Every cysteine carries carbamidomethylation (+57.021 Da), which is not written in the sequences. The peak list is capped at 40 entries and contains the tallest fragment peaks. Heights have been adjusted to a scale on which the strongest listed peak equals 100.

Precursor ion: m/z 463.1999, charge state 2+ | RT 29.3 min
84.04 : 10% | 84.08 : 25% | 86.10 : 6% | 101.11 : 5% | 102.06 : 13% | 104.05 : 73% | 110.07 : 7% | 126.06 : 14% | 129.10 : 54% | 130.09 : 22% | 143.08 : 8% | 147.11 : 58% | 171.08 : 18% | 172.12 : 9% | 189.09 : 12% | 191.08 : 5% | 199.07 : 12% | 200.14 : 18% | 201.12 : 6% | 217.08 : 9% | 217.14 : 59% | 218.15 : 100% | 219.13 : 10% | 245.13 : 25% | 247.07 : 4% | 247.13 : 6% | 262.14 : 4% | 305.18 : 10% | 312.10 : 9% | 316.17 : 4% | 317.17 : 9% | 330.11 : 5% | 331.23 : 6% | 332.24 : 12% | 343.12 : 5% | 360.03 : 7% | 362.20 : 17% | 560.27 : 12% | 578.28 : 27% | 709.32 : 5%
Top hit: ESMDTGSAK (very high)
Chemical formula: C35H60N10O17S | Mass error: -0.7 ppm | Explained intensity: 69% | Backbone bonds with an ion: 6 of 8 | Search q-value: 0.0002 | Observed mass: 924.385 Da
Identified fragments: y2 at 218.15, Imm-M at 104.05, y1 at 147.11, y1-H2O at 129.10, y6 at 578.28, Imm-K-NH3 at 84.08, y1-NH3 at 130.09, y2-H2O at 200.14, y4 at 362.20, a1 at 102.06, a2 at 189.09, b2-H2O at 199.07, y6-H2O at 560.27, Imm-E-H2O at 84.04, y3 at 305.18, b2 at 217.08, y2-NH3 at 201.12, Imm-K at 101.11, b3-H2O at 330.11, y7 at 709.32, internal MD at 247.07

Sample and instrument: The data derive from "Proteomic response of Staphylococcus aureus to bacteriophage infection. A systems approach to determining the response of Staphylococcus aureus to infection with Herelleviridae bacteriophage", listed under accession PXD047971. The material is from Staphylococcus aureus. The study asks how a phage-resistant clinical Staphylococcus aureus strain of sequence type 239 responds to infection with a Herelleviridae phage. Exponential cultures were either infected with phage vB_SauM-515A1 at MOI 10 or left uninfected for 30 min, in three biological replicates, and analysed by proteomics alongside transcriptomics. Recorded for this sample: strain: SA191REV (sequence type 239); material: cells; medium: LB. Digest: trypsin. Measured on Q Exactive HF.